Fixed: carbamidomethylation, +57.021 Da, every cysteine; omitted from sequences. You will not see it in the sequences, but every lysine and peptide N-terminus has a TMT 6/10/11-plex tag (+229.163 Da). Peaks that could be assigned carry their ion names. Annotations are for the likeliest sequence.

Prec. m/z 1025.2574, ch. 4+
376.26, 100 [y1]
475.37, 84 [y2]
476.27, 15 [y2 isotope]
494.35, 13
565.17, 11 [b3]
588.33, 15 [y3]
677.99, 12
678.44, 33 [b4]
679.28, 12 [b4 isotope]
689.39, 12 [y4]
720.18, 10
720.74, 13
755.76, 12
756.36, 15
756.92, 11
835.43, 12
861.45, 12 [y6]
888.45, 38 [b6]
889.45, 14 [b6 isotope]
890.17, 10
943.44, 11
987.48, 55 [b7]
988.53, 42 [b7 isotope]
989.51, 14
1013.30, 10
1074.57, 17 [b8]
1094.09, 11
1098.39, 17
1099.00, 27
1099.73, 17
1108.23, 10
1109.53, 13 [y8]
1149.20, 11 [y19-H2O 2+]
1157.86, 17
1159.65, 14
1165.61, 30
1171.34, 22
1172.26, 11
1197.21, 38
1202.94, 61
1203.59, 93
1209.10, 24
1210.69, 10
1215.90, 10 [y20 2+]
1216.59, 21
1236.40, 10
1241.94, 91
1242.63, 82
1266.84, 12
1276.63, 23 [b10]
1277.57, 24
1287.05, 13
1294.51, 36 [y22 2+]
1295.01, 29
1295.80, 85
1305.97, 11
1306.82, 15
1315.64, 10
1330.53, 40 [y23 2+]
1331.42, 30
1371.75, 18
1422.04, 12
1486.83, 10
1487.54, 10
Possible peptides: {"YGDLPLVSSDYAGTDESTIVDEALTM[Oxidation]TM[Oxidation]GDTLVK": "almost certain"}
Mods: oxidation on M26 and oxidation on M28
Chemical formula: C171[13C]8H287N37[15N]2O65S2
Calculated monoisotopic mass: 4097.0002 Da
Error: +0.1 ppm
Explained intensity: 37%
Backbone bonds with an ion: 15 of 33
Protein: Glyceraldehyde-3-phosphate dehydrogenase (gap2, B1X4I9)

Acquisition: Source organism: Paulinella chromatophora. The sample: material: cells; channels: 10 differential centrifugation fractions plus whole cell lysate. The sample was digested using trypsin. The peptide ions were fragmented by CID; the mass spectrometer was Orbitrap Fusion Lumos. Low-resolution MS/MS; allow 0.5 m/z on fragment masses.